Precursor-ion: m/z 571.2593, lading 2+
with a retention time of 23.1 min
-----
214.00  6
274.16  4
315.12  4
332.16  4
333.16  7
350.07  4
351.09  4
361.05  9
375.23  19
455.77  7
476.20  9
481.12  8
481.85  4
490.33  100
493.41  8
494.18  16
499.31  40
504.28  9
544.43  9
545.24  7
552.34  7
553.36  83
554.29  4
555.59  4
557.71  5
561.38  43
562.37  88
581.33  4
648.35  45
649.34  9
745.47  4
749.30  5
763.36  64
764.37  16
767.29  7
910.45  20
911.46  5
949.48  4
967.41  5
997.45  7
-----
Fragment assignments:
mz,ion
274.16,y2
375.23,y3
504.28,y4
561.38,y5
648.35,y6
763.36,y7
910.45,y8
455.77,y8^2+
997.45,y9
499.31,y9^2+
494.18,b5
581.33,b6
767.29,b8
967.41,b10
745.47,y7-H2O
490.33,y9-H2O^2+
214.00,b3-H2O
361.05,b4-H2O
476.20,b5-H2O
749.30,b8-H2O
949.48,b10-H2O
562.37,p-H2O^2+
649.34,y6 isotope
764.37,y7 isotope
911.46,y8 isotope
Peptide: GSSFDSGETVR (prob. 99%)
Modified residues: none
Molecular formula: C46H72N14O20
Explained intensity: 77%
Backbone bonds with an ion: 9 of 10
Order taken from the database: G1-S2

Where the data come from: Sample organism: Haloferax volcanii. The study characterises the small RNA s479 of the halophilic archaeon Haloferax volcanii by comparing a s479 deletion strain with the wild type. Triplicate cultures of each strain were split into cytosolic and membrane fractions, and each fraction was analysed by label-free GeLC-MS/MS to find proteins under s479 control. Conditions of this sample: strain: H66; genotype: wild type; material: cells; extract: cytosolic fraction; medium: Hv-Ca medium with uracil; time: exponential phase (OD650 0.6-0.74). Protein cleavage by trypsin. For these measurements the instrument was LTQ Orbitrap Velos and fragmentation was done by CID. Low-resolution MS/MS; allow 0.5 m/z on fragment masses.